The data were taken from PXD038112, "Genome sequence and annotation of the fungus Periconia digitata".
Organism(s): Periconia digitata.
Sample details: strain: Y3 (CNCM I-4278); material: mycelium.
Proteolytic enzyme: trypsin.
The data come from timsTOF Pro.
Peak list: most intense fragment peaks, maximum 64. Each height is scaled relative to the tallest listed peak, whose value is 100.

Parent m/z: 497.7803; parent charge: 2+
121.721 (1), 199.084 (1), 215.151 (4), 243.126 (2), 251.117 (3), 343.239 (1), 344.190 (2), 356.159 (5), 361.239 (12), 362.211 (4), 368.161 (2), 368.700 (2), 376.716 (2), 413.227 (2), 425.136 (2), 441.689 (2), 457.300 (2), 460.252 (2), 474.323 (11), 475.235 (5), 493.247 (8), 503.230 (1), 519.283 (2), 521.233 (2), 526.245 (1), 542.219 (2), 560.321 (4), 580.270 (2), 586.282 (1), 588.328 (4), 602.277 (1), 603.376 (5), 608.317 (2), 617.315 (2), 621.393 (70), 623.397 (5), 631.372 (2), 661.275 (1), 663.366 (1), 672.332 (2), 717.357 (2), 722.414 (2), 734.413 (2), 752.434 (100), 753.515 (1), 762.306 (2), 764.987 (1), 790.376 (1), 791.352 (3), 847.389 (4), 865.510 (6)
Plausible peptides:
* ELMFITLK [very high, 99%]
Chemical formula: C47H79N9O12S; Mass error: -10.9 ppm; Explained intensity: 72%; Backbone bonds with an ion: 5 of 7; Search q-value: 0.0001; Residues the ladder does not order: T6-K8
Peak annotations:
* 361.239 = y3
* 474.323 = y4
* 621.393 = y5
* 752.434 = y6
* 376.716 = y6^2
* 865.510 = y7
* 243.126 = b2
* 521.233 = b4
* 457.300 = y4-NH3
* 603.376 = y5-H2O
* 734.413 = y6-H2O
* 356.159 = b3-H2O
* 503.230 = b4-H2O
* 717.357 = b6-H2O